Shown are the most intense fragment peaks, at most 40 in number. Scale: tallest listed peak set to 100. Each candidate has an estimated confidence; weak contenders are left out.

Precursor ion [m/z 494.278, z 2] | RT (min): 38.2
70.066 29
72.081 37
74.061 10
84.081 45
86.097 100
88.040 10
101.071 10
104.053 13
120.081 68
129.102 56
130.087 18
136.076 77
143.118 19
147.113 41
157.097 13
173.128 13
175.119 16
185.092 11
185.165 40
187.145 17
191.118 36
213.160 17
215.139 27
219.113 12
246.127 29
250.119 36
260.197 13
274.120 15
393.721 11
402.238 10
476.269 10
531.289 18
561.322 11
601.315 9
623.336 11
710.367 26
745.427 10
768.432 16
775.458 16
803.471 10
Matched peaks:
y1: 175.119
y4: 531.289
y6: 745.427
a2: 215.139
imm(T): 74.061
imm(L/I): 86.097
imm(D): 88.040
imm(Q): 101.071
Best candidate: ELTLDQLR - fairly confident
PTMs: none | Elemental formula: C42H74N12O15 | Protein: Glycerophosphocholine phosphodiesterase (PSYICH_LOCUS9304, A0A9P0D2H3) | Protein's organism: Psylliodes chrysocephalus | Order not fixed by the main ion series: E1-L2, T3-L4, D5-L7

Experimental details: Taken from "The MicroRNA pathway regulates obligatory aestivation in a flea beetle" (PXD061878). Species of origin: Psylliodes chrysocephalus. The sample: material: whole body, adult females (pool of 4). Protease for the digest: trypsin. Instrument: Q Exactive (fragmentation by HCD).